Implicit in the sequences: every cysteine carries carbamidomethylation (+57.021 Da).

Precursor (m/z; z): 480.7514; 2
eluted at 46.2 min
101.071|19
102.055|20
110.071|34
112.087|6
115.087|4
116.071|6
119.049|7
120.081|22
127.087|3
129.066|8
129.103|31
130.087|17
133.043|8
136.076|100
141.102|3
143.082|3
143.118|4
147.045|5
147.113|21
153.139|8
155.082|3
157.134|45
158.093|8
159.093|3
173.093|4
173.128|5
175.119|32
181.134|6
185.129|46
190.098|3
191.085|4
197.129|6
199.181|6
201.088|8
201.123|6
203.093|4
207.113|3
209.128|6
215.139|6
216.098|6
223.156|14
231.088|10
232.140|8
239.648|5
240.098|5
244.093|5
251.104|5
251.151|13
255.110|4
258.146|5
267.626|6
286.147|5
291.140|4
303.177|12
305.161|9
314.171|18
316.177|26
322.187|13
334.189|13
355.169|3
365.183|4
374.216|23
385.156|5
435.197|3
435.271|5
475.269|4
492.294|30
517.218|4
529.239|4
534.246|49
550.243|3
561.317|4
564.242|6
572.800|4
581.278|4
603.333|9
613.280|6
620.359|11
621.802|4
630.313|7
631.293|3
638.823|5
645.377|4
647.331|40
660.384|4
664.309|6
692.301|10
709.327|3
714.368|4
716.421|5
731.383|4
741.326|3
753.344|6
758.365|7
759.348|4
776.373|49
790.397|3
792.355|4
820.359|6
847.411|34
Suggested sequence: LAELCAAGR
Chance of being right: 99%
Modified residues: only the fixed ones
Molecular formula: C39H69N13O13S
Calculated mass: 959.4859 Da
Precursor error: +2.5 ppm
Bonds covered: 8 of 8
From protein: Vinculin (A0A8R2M8N6)
Residues: 445-453
Species: Bombyx mori
Precursor neutral mass: 959.488 Da
Residues whose order the peaks leave open: none
Ions assigned: y5 534.246; y7 776.373; b2 185.129; a2 157.134; y6 647.331; y8 847.411; y1 175.119; y4 374.216; E immonium 102.055; b3 314.171; y3 303.177; C(cam) immonium 133.043; y1-NH3 158.093; y2 232.140; y7-H2O 758.365; R-NH3 immonium 112.087; y5++ 267.626; y5-NH3 517.218; y7-NH3 759.348

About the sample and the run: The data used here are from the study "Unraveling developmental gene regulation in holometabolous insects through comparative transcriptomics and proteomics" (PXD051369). Sample: Bombyx mori. Sample details: material: whole animal; time: egg, freshly laid (white); stage: egg. Digestion enzyme: trypsin. Mass spectrometer: Orbitrap Exploris 480. Fragmentation method: HCD.